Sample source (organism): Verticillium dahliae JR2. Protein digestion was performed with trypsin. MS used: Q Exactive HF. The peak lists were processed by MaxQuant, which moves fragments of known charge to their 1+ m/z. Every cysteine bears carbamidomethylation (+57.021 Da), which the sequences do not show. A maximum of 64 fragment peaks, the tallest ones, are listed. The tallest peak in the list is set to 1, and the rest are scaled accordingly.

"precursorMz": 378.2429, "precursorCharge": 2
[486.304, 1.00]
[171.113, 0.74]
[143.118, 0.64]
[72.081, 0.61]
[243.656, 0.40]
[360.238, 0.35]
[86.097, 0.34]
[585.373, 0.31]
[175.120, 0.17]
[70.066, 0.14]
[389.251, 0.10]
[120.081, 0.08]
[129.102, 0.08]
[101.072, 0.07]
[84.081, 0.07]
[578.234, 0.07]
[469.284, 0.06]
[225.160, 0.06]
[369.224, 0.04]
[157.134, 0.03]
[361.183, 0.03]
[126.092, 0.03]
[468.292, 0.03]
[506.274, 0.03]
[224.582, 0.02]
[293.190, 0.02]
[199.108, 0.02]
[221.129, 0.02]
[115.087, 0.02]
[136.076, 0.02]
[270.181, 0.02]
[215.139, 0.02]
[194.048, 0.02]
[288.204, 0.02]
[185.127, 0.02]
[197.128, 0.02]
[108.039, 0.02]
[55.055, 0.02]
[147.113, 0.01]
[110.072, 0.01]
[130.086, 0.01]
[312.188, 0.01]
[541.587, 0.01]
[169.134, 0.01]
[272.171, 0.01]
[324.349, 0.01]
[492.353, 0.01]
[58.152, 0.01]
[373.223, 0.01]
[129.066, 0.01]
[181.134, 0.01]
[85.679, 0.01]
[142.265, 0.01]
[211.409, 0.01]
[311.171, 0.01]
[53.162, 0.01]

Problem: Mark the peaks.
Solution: 175.120 y1; 288.204 y2; 389.251 y3; 486.304 y4; 243.656 y4++; 585.373 y5; 293.190 y5++; 171.113 b2; 270.181 b3; 468.292 y4-H2O; 143.118 a2; 169.134 internal VP-CO; 197.128 internal VP; 199.108 internal PT; 215.139 internal TI; 70.066 imm(P); 72.081 imm(V); 86.097 imm(L/I)

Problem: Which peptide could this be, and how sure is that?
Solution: AVVPTIR
Est. probability: 95%

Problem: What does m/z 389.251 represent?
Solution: The ion observed at m/z 389.251 is y3. It represents the last 3 residues (TIR), charge 1+.

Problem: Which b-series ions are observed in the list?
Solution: b2 and b3.